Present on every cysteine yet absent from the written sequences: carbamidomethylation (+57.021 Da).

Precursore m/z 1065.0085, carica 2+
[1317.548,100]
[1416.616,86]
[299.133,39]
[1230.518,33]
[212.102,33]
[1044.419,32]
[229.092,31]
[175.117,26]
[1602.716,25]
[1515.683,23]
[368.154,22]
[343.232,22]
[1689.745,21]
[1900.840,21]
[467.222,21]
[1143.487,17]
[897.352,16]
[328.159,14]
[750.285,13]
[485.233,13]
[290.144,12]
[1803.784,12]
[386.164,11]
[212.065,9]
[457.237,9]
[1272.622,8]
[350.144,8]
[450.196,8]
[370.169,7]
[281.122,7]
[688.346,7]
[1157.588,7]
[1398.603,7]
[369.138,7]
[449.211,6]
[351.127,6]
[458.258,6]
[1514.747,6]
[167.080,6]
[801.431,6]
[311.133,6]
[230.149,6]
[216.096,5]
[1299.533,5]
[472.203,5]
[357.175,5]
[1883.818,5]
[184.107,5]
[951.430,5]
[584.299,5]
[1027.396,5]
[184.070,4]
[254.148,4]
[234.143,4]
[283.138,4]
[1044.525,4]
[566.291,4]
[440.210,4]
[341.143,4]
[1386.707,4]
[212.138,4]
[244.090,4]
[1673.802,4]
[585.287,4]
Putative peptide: NNVESAEIDLNEITEDPVK
Confidence: 0.99
Modified residues: none
Elemental formula: C89H145N23O37
Theoretical neutral mass: 2128.0172 Da
Error: -6.9 ppm
Explained intensity: 14%
Bond coverage: 9 of 18
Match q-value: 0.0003
Protein: Candidate alpha,alpha-trehalase Glycoside hydrolase family 37 (Fjoh_1262, A5FKH1)
Location: 67-85
Interpreted peaks: b2-NH3 (212.07), b2 (229.09), b3-NH3 (311.13), b3 (328.16), y3 (343.23), y4 (458.26), y6 (688.35), y7 (801.43), y10 (1157.59), y11 (1272.62), y13 (1514.75)

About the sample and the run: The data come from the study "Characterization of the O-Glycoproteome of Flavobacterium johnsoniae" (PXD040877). Species of origin: Flavobacterium johnsoniae UW101. Recorded for this sample: strain: UW101; material: soluble fraction; extract: SDS-PAGE gel bands, trypsin digest. The protease used was trypsin. The instrument in this experiment was Orbitrap Fusion Lumos.